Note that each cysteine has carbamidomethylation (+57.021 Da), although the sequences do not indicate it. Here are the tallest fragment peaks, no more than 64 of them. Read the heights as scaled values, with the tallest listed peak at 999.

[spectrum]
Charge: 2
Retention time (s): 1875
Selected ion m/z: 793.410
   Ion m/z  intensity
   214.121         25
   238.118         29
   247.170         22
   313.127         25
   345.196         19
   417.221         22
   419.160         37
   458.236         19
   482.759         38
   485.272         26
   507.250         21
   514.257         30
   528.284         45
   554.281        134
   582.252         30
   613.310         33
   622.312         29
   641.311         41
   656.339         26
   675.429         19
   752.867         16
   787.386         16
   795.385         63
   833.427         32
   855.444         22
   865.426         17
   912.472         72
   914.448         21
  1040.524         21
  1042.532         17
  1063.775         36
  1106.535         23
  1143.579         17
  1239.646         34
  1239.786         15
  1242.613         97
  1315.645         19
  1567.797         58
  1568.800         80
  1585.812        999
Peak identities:
ion	m/z
b3	417.221
b4	554.281
b5	641.311
b10	1239.646
p	1585.812
Match: RIM[Oxidation]HSLKELDDGR
Estimated probability: 90%
Modified residues: oxidation on M3
Chemical formula: C65H112N22O22S
Share of listed intensity explained: 52%
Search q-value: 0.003
Precursor neutral mass: 1584.805 Da
Stretches of unproven order: R1-M3, L6-D10, D11-R13

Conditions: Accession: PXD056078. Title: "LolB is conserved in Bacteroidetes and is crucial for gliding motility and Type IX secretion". This one is from Flavobacterium johnsoniae. The digestion used trypsin. Measured on timsTOF Pro.